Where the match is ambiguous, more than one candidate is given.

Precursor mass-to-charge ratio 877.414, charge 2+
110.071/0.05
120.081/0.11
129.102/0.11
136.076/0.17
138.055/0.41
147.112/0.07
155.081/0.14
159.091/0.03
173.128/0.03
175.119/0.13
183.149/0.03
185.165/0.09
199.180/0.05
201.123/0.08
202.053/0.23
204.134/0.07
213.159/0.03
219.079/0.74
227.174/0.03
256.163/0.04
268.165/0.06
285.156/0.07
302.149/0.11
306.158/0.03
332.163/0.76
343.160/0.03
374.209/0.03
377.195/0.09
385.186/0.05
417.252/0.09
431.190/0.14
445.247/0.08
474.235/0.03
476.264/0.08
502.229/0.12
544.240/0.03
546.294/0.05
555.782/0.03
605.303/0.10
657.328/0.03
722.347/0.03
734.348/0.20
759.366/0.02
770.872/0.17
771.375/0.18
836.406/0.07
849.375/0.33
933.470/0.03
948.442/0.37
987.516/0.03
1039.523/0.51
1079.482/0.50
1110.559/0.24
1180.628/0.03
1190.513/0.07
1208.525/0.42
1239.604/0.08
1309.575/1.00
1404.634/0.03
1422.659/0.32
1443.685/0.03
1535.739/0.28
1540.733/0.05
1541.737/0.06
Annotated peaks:
175.119: y(1)
306.158: y(2)
377.195: y(3)
476.264: y(4)
605.303: y(5)
734.348: y(6)
849.375: y(7)
948.442: y(8)
1079.482: y(9)
1208.525: y(10)
1309.575: y(11)
1422.659: y(12)
1535.739: y(13)
219.079: b(2)
332.163: b(3)
445.247: b(4)
546.294: b(5)
1190.513: y(10)-H2O
1404.634: y(12)-H2O
759.366: y(13)-H2O++
155.081: b(2)-CH4SO
268.165: b(3)-CH4SO
657.328: b(6)-H2O
417.252: a(4)
199.180: internal-LL-CO
227.174: internal-LL
374.209: internal-M(+15.99)LL
Peptide call: AM(+15.99)LLTEMVDEEVAMR (confidence 0.99)
Modifications: oxidation on M2 | Chemical formula: C72H124N18O26S3 | Intensity explained: 62% | Measured neutral mass: 1752.813 Da

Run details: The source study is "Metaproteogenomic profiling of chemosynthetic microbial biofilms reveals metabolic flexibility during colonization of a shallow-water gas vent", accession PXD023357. The sample: organism: microbial mat metagenome (Epsilon- and Gammaproteobacteria); material: filamentous microbial biofilm; setting: shallow-water marine gas vent, about 3 m depth; extract: total protein, Laemmli buffer and urea, in-gel trypsin digest; method: label-free nanoLC-MS/MS, C18, Q Exactive HF, data-dependent acquisition. Digestion enzyme: trypsin.